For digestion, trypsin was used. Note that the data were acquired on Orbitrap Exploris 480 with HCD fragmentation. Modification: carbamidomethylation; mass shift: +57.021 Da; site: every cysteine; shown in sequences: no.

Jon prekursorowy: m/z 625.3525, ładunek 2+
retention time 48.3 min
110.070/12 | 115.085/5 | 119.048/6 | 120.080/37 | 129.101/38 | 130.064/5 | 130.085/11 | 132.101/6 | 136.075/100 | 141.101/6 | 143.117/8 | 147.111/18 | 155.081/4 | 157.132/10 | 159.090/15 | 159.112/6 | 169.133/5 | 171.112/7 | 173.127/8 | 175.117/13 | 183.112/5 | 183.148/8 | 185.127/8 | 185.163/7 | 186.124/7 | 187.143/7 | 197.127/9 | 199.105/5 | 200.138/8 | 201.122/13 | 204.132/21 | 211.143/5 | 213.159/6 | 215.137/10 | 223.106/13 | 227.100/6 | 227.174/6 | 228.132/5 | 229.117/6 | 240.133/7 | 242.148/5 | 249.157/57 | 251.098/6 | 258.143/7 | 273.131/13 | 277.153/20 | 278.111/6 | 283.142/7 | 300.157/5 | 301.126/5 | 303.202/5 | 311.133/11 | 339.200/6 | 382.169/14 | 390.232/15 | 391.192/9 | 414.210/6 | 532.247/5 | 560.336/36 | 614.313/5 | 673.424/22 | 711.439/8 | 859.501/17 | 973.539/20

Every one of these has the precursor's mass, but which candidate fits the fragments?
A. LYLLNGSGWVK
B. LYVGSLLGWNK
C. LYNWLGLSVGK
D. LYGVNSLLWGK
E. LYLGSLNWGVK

It is C, LYNWLGLSVGK. Ion matches (b and y): 4 for A, 3 for B, 10 for C, 4 for D and 5 for E.

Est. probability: 99%
Annotated peaks: y1-H2O (129.101); y1-NH3 (130.085); imm Y (136.075); int(LG-CO) (143.117); y1 (147.111); imm W (159.090); int(LG) (171.112); int(LS-CO) (173.127); int(LS-H2O) (183.112); y2-H2O (186.124); int(LS) (201.122); y2 (204.132); int(GLS-H2O) (240.133); a2 (249.157); int(GLS) (258.143); int(NW-CO) (273.131); b2 (277.153); int(YN) (278.111); int(NW) (301.126); y3 (303.202); y4 (390.232); b3 (391.192); int(NWL) (414.210); y6 (560.336); y7 (673.424); y8 (859.501); y9 (973.539)